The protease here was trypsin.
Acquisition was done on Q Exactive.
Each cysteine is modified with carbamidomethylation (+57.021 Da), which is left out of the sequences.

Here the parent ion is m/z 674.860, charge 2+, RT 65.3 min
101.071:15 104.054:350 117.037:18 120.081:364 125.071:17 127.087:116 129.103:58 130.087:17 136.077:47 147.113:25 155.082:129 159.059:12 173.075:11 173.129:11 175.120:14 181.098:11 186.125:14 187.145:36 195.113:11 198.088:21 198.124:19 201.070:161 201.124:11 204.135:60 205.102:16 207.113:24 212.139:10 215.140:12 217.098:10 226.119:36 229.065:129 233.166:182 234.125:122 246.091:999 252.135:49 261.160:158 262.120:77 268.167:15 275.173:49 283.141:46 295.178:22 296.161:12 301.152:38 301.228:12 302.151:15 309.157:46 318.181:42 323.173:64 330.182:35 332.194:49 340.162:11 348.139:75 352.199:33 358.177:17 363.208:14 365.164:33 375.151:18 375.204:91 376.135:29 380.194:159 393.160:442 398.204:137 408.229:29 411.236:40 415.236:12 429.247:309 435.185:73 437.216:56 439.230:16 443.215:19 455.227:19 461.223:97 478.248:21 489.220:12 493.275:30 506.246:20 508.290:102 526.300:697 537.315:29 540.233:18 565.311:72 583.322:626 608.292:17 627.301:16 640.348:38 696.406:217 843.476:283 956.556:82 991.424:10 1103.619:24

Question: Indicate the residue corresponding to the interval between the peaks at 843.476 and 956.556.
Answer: It works out to 113.080, which fits leucine or isoleucine (L/I) (residue mass 113.084).

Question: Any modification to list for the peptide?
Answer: No reportable modification.

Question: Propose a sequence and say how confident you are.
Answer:
* MNFIFLGPPGAGK (confidence 0.99)

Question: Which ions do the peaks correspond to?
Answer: y1+ 147.113, y2+ 204.135, y3+ 275.173, y4+ 332.194, y5+ 429.247, y6+ 526.300, y7+ 583.322, y8+ 696.406, y9+ 843.476, y10+ 956.556, y11+ 1103.619, b2+ 246.091, b3+ 393.160, b4+ 506.246, y1-H2O+ 129.103, y1-NH3+ 130.087, y2-H2O+ 186.125, b2-NH3+ 229.065, b3-H2O+ 375.151, b3-NH3+ 376.135, b4-NH3+ 489.220, a3+ 365.164, a4+ 478.248, int. GP-CO 127.087, int. GP 155.082, int. PP 195.113, int. PGA 226.119, int. FI-CO 233.166, int. NF-CO 234.125, int. GPP 252.135, int. FI 261.160, int. NF 262.120, int. LGP 268.167, int. PGAG 283.141, int. GPPG 309.157, int. FLG 318.181, int. PPGA 323.173, int. NFI 375.204, int. PPGAG 380.194, int. FIF 408.229, int. FLGP 415.236, immonium M 104.054, immonium F 120.081